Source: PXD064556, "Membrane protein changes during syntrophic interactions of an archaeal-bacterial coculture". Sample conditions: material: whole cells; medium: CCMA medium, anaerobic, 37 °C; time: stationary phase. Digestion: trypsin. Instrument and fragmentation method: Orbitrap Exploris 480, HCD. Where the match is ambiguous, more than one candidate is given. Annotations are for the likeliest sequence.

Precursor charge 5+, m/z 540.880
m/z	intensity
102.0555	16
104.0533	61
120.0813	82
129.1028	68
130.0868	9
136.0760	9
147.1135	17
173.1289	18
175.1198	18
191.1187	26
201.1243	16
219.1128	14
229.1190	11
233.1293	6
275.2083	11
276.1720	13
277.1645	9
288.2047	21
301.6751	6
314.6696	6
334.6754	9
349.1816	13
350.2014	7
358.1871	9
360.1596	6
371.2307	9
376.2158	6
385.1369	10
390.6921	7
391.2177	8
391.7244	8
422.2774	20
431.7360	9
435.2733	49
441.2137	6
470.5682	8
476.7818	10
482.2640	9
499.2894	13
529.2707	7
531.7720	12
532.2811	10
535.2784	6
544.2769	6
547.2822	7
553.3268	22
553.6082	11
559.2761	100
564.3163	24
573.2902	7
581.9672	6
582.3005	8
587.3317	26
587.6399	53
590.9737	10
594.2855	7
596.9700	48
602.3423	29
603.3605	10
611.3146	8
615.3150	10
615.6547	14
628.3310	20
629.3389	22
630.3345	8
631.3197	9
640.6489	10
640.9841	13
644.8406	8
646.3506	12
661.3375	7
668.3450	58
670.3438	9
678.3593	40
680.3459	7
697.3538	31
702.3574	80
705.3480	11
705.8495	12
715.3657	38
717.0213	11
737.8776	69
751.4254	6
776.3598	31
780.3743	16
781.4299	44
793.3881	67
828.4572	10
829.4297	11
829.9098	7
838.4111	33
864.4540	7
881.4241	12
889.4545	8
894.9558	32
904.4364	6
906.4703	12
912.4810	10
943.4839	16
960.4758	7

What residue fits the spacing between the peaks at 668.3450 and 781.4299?
The observed gap, 113.0849, agrees with the residue mass of leucine or isoleucine (L/I), 113.0841.

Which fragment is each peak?
147.1135 (y1 +K) | 275.2083 (y2 +K) | 422.2774 (y3 +F) | 553.3268 (y4 +M) | 277.1645 (y4++) | 668.3450 (y5 +D) | 334.6754 (y5++) | 781.4299 (y6 +L) | 391.2177 (y6++) | 912.4810 (y7 +M) | 705.3480 (y12++) | 470.5682 (y12+++) | 602.3423 (b5) | 301.6751 (b5++) | 350.2014 (b6++ +P) | 431.7360 (b7++ +Y) | 531.7720 (b9++ +AE) | 582.3005 (b10++ +T) | 646.3506 (b11++ +K) | 838.4111 (b15++) | 559.2761 (b15+++) | 894.9558 (b16++ +I) | 596.9700 (b16+++) | 960.4758 (b17++ +M) | 640.6489 (b17+++) | 129.1028 (y1-H2O) | 130.0868 (y1-NH3) | 573.2902 (b10-H2O++) | 829.9098 (b15-NH3++) | 360.1596 (internal-DIM) | 385.1369 (internal-PDGD) | 102.0555 (imm. E) | 104.0533 (imm. M) | 120.0813 (imm. F) | 136.0760 (imm. Y) | 640.9841 (b17+++ isotope) | 705.8495 (y12++ isotope)

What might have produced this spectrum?
YRGPKPYAETKPDGDIMLDMFKK (99%)

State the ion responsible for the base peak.
That's b15+++ at m/z 559.2761, in other words the first 15 residues (YRGPKPYAETKPDGD), charge 3+.

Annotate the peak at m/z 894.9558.
For m/z 894.9558, the assignment is b16++: the first 16 residues (YRGPKPYAETKPDGDI), charge 2+.